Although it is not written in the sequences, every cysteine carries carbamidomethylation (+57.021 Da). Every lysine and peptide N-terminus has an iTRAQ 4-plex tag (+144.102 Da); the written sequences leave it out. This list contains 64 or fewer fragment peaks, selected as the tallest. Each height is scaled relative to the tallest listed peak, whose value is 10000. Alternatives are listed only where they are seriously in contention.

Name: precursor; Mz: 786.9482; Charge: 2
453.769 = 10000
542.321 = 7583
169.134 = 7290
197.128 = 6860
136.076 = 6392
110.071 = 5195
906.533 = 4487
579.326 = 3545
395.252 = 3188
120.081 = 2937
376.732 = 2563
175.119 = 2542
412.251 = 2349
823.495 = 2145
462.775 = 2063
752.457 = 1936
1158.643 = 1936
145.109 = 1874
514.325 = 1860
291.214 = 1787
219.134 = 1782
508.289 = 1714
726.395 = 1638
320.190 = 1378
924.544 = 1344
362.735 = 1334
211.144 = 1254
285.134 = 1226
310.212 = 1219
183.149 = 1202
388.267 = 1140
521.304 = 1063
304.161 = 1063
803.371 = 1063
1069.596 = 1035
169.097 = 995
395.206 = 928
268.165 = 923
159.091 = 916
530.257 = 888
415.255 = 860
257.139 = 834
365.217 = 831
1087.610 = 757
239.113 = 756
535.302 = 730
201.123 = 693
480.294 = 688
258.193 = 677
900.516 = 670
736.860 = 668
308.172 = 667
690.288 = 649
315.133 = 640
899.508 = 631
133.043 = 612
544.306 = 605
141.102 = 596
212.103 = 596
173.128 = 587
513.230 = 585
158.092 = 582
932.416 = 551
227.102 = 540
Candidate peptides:
1. IHFPLATYAPVIS | near certain
Calculated monoisotopic mass: 1571.8833 Da
Labelled peaks: 219.134 y2, 415.255 y4, 258.193 b1, 395.252 b2, 542.321 b3, 752.457 b5, 823.495 b6, 412.251 b6(2+), 924.544 b7, 462.775 b7(2+), 1087.610 b8, 544.306 b8(2+), 1158.643 b9, 201.123 y2-H2O, 906.533 b7-H2O, 453.769 b7-H2O(2+), 1069.596 b8-H2O, 535.302 b8-H2O(2+), 514.325 a3, 141.102 int. AP-CO, 169.097 int. AP, 169.134 int. PV-CO, 183.149 int. PL-CO, 197.128 int. PV, 211.144 int. PL, 257.139 int. HF-CO, 268.165 int. APV, 285.134 int. HF, 310.212 int. PVI, 110.071 Imm-H, 120.081 Imm-F, 136.076 Imm-Y, 145.109 tag ion

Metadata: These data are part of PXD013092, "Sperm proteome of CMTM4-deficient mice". Organism(s): Mus musculus. Sample details: material: sperm; itraq mix: Cmtm4 knockout and wild type. The digest was prepared with trypsin. Note that the instrument was Q Exactive.